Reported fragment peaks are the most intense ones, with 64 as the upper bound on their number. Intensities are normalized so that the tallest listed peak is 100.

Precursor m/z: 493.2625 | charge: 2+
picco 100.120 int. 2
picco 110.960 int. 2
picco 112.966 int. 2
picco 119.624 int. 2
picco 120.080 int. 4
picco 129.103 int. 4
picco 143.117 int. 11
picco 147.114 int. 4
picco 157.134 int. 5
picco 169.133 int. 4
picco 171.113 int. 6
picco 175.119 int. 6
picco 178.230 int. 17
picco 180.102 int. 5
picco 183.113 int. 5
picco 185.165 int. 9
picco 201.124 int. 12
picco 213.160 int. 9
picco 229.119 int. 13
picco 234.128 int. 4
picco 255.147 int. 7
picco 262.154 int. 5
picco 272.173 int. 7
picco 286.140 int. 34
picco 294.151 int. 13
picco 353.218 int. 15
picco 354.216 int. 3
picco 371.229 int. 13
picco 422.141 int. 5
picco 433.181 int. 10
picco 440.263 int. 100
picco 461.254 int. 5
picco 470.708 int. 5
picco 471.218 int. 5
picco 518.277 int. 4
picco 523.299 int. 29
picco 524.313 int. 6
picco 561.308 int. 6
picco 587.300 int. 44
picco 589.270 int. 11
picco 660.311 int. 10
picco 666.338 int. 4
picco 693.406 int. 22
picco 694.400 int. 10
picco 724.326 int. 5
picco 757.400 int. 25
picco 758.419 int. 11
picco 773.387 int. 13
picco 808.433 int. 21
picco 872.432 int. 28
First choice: LDGIM[Oxidation]PAPR
Estimated confidence: secure, 99%
Mods: oxidation on M5
Monoisotopic mass: 984.5063 Da
Cleavages seen: 7 of 8
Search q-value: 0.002
Peak identities: y1 +R = 175.119, y2 +P = 272.173, y4 +PA = 440.263, y5 +M[Oxidation] = 587.300, y5(2+) = 294.151, y7 +GI = 757.400, y8 +D = 872.432, b2 +LD = 229.119, b3 +G = 286.140, y2-17 = 255.147, y5-64 = 523.299, y5-64(2+) = 262.154, y7-64 = 693.406, y8-64 = 808.433, a2 = 201.124, internal-GI-28 = 143.117, internal-GI = 171.113

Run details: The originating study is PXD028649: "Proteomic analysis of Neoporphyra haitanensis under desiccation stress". Sample source (organism): Pyropia haitanensis. Experimental condition: material: thalli; treatment: desiccation to 5% relative water content. Peptides were generated by digestion with trypsin. Note that the data were acquired on Orbitrap Fusion Lumos with HCD fragmentation.